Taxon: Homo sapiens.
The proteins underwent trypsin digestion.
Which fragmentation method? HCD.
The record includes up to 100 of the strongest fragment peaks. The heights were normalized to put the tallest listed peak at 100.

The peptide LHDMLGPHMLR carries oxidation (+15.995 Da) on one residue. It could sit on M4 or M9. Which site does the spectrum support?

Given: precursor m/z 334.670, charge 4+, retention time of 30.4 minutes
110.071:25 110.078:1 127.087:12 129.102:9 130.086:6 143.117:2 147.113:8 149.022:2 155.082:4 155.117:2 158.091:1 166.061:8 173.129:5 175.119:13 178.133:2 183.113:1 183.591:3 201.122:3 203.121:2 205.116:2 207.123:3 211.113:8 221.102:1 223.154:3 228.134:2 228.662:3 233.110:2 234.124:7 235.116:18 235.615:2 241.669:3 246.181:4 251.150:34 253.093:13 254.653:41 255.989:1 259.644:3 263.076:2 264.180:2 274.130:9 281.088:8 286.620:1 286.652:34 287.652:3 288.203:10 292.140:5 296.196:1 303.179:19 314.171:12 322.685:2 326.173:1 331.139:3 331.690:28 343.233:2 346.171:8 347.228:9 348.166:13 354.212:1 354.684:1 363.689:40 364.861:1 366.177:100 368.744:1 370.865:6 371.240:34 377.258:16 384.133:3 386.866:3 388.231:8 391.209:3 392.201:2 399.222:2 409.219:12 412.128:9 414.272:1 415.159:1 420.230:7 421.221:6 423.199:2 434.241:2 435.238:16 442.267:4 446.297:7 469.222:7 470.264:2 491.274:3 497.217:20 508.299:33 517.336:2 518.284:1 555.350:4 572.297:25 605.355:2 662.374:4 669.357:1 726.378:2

The fragment evidence, y4^2+ at 286.652, y6^2+ at 363.689 and y4 at 572.297, agrees with M9 but not with M4. The location is M9: LHDMLGPHM[+15.9949]LR.

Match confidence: 0.90
What each peak is: {"175.12": "y1", "288.20": "y2", "435.24": "y3", "572.30": "y4", "286.65": "y4^2+", "363.69": "y6^2+", "420.23": "y7^2+", "251.15": "b2", "366.18": "b3", "183.59": "b3^2+", "497.22": "b4", "158.09": "y1-NH3", "371.24": "y3-CH4SO", "508.30": "y4-CH4SO", "254.65": "y4-CH4SO^2+", "605.36": "y5-CH4SO", "662.37": "y6-CH4SO", "331.69": "y6-CH4SO^2+", "388.23": "y7-CH4SO^2+", "348.17": "b3-H2O", "223.15": "a2", "469.22": "a4", "127.09": "internal-GP-CO", "155.08": "internal-GP", "253.09": "internal-HD", "292.14": "internal-GPH", "384.13": "internal-HDM", "110.07": "Imm-H"}